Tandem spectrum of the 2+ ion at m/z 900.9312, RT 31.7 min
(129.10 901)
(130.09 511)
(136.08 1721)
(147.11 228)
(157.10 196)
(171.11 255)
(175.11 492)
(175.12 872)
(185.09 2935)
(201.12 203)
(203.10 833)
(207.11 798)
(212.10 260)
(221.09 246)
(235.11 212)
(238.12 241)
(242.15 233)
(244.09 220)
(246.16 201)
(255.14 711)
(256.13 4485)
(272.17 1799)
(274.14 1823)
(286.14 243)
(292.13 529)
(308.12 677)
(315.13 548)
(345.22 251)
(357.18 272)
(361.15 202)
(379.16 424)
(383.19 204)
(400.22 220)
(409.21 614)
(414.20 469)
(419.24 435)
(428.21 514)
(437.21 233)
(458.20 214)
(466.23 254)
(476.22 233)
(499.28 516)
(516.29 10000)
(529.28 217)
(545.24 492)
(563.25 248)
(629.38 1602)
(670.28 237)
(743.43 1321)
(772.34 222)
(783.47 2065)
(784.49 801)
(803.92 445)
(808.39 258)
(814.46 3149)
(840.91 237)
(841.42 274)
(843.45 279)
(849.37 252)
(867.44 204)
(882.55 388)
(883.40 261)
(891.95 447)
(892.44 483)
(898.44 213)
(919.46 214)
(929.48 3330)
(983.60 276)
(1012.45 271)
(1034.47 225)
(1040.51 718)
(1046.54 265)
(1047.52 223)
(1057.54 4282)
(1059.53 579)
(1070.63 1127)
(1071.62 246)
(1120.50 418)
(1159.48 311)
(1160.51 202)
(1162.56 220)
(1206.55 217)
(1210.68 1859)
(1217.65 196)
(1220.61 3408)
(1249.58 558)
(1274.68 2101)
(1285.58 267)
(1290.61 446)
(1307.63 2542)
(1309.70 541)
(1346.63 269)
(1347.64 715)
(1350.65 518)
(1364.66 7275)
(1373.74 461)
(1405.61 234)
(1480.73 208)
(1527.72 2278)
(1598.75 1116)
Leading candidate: TTAYGSYQDANIPFPR [confident, 99%]
Modified residues: none
Theoretical neutral mass: 1799.8479 Da
Mass error: -0.0 ppm
Share of listed intensity explained: 72%
Protein's organism: Homo sapiens
Precursor neutral mass: 1799.848 Da
Order taken from the database: none
Assigned peaks:
m/z 516.29: y4
m/z 1364.66: y12
m/z 256.13: b3-18
m/z 1057.54: y9
m/z 1220.61: y10
m/z 929.48: y8
m/z 814.46: y7
m/z 185.09: b2-18
m/z 1307.63: y11
m/z 1527.72: y13
m/z 274.14: b3
m/z 272.17: y2
m/z 136.08: imm. Y
m/z 629.38: y5
m/z 743.43: y6
m/z 1598.75: y14
m/z 175.12: y1
m/z 203.10: b2
m/z 207.11: internal AY-28
m/z 1040.51: y9-17
m/z 1347.64: y12-17
m/z 255.14: y2-17
m/z 308.12: internal YGS
m/z 409.21: a4
m/z 315.13: internal QDA
m/z 292.13: internal YQ
m/z 175.11: a2
m/z 414.20: internal DANI
m/z 1290.61: y11-17
m/z 419.24: y3
m/z 379.16: internal SYQ
m/z 1346.63: y12-18
m/z 1285.58: b12
m/z 563.25: b6-18
m/z 221.09: internal YG
m/z 476.22: b5-18
m/z 437.21: b4
m/z 244.09: internal QD
m/z 529.28: y9^2
m/z 235.11: internal AY
m/z 361.15: internal SYQ-18

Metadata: The biological material was derived from Homo sapiens. The method of fragmentation was HCD.